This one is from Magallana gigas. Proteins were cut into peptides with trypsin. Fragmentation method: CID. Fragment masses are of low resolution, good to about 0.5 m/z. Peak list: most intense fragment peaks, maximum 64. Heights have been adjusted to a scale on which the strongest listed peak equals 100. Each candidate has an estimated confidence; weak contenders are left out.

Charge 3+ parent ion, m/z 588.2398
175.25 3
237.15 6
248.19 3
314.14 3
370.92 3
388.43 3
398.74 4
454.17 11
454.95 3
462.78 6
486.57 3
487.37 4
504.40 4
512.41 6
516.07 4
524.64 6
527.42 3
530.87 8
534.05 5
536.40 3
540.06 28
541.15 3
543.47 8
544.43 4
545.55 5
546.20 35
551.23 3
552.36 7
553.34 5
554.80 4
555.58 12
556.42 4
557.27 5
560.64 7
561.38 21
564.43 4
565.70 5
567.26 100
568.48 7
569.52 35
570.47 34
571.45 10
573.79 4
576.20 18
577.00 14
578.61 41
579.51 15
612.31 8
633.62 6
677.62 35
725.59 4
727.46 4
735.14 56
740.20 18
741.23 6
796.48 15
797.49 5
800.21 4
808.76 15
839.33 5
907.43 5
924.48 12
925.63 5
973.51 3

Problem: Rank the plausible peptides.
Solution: M(+15.99)M(+15.99)DSDQVQYEHGYK
Certainty: 99%

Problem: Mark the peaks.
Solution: 504.40: y4+ | 796.48: y6+ | 924.48: y7+ | 462.78: y7++ | 512.41: y8++ | 576.20: y9++ | 677.62: y11++ | 735.14: y12++ | 612.31: b5+ | 740.20: b6+ | 839.33: b7+ | 727.46: b12++ | 454.17: y7-H2O++ or y7-NH3++ | 808.76: y13++ or b13++ | 741.23: b6+ M+1 | 797.49: y6+ M+1 | 925.63: y7+ M+1

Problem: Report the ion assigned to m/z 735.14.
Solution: The ion at m/z 735.14 is y12++, corresponding to the last 12 residues (DSDQVQYEHGYK), charge 2+.

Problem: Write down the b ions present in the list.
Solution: b5, b6, b7 and b12.